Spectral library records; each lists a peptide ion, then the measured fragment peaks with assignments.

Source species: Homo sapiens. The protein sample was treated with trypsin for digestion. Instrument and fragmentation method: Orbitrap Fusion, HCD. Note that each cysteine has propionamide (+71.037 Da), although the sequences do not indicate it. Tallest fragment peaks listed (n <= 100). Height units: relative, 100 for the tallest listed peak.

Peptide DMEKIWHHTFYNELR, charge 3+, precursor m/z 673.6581
143.119:10%,
147.113:20%,
157.098:7%,
158.093:8% <y1-NH3>,
159.077:7%,
159.092:37% <imm. W>,
168.231:8%,
171.077:87%,
173.129:11%,
175.119:49% <y1>,
185.093:12%,
185.165:12%,
198.091:8%,
200.061:8%,
201.125:9%,
213.161:18%,
216.100:11%,
219.080:98% <a2>,
222.123:9%,
231.097:10%,
235.144:17%,
239.116:12% <int HT>,
240.135:43%,
242.149:10%,
247.075:38% <b2>,
247.130:36%,
263.138:12%,
288.204:65% <y2>,
324.145:38% <int WH>,
337.150:13%,
371.225:14%,
376.116:14% <b3>,
418.229:29%,
437.229:18% <int IWH>,
450.728:15%,
467.331:16%,
486.263:18%,
492.262:12%,
500.258:20%,
531.270:32% <y8-H2O++>,
600.293:18% <y9-NH3++>,
608.801:21% <y9++>,
617.301:18% <b5>,
654.329:14%,
667.991:32% <p-NH3+++>,
676.344:11% <y5-H2O>,
694.357:57% <y5>,
701.830:14% <y10++>,
702.343:21%,
736.366:18%,
738.384:14%,
758.887:15%,
822.937:16%,
835.452:28%,
836.446:31%,
841.422:67% <y6>,
877.402:14%,
887.445:23%,
917.502:21%,
940.430:26% <b7>,
942.475:100% <y7>,
982.470:14%,
999.516:33%,
1061.523:26% <y8-H2O>,
1070.574:29%,
1071.598:16%,
1079.522:61% <y8>,
1098.574:25%,
1216.584:18% <y9>,
1447.955:14%
How sure: 0.99